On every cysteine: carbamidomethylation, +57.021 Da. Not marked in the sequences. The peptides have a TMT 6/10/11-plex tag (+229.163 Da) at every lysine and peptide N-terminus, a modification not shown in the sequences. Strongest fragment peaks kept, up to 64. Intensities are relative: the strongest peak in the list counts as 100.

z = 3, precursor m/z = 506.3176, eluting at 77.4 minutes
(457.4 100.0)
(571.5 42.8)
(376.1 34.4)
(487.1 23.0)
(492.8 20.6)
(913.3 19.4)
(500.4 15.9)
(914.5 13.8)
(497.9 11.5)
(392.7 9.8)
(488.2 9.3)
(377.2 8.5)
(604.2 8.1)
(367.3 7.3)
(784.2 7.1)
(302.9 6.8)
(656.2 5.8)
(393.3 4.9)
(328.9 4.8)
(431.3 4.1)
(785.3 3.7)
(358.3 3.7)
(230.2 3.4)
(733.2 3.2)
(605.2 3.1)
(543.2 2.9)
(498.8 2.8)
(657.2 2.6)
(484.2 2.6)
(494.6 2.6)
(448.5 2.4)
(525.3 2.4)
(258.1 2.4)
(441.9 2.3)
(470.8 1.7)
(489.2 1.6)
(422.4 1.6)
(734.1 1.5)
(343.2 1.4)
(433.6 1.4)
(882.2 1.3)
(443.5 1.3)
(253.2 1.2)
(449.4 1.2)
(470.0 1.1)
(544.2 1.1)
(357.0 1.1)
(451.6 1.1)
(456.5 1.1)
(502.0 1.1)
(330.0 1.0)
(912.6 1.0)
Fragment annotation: 376.1 [y1], 604.2 [y3], 733.2 [y4], 367.3 [y4++], 431.3 [y5++], 543.2 [b3], 656.2 [b4], 784.2 [b5], 392.7 [b5++], 913.3 [b6], 457.4 [b6++], 571.5 [b8++], 487.1 [y2-H2O], 500.4 [precursor-H2O+++], 377.2 [y1 isotope], 488.2 [y2-H2O isotope], 544.2 [b3 isotope], 605.2 [y3 isotope], 657.2 [b4 isotope], 734.1 [y4 isotope], 785.3 [b5 isotope], 914.5 [b6 isotope]
Rank 1: LSLLQEVEK - very high, 99%
Formula: C63[13C]8H123N13[15N]2O20
Calculated monoisotopic mass: 1515.9278 Da
Precursor mass error: +2.1 ppm
Bonds covered: 5 of 8
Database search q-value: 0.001
Taxon: Mus musculus
Order taken from the database: L1-L3, V7-E8

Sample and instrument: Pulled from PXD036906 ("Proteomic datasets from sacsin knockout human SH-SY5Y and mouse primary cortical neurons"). Derived from Mus musculus. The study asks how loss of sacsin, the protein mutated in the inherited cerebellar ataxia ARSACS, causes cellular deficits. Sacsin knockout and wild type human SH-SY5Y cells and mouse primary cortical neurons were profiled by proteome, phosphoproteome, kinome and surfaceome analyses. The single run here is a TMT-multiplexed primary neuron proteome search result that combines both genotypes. The sample was digested using trypsin. The data were collected using CID fragmentation. The fragment scans are low resolution (about ±0.5 m/z).